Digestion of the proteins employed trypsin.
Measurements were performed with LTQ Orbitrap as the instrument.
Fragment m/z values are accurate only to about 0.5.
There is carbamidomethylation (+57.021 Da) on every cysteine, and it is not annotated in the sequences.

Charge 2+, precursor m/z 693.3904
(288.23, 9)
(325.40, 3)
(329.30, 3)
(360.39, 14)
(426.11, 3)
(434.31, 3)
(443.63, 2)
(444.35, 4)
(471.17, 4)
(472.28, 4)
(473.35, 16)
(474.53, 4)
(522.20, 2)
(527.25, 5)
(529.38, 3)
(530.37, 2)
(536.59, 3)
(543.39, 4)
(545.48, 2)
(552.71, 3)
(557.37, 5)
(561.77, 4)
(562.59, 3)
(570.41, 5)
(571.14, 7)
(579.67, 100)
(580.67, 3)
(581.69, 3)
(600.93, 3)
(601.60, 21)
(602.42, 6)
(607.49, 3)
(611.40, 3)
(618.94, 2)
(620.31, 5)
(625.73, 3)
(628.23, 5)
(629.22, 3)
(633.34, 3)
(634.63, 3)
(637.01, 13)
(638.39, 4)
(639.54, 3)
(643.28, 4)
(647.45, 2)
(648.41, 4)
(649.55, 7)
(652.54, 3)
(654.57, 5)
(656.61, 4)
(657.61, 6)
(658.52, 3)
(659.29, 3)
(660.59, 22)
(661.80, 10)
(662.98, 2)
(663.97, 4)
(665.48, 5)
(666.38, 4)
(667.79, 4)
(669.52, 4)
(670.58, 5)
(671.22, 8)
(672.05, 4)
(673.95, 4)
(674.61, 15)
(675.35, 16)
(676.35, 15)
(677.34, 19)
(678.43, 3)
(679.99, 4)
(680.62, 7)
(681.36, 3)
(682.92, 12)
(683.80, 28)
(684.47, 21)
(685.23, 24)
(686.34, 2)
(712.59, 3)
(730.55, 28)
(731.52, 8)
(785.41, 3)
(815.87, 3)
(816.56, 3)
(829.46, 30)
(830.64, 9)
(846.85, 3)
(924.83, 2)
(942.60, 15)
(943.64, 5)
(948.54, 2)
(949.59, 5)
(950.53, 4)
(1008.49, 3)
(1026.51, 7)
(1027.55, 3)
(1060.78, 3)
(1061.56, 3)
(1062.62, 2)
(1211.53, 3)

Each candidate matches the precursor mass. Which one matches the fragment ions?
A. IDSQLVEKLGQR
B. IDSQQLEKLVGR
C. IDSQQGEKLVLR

Result: A, IDSQLVEKLGQR. b and y ion matches: 15 for A, 7 for B and 10 for C.

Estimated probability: 0.99
Interpreted peaks:
288.23  a3
360.39  y3
444.35  b4
473.35  y4
474.53  y4 M+1
529.38  a5
557.37  b5
579.67  y10(2+)
601.60  y5
602.42  y5 M+1
637.01  y11(2+)
638.39  b6-H2O
684.47  p-H2O(2+)
730.55  y6
731.52  y6 M+1
785.41  b7
829.46  y7
830.64  y7 M+1
942.60  y8
943.64  y8 M+1
1026.51  b9
1027.55  b9 M+1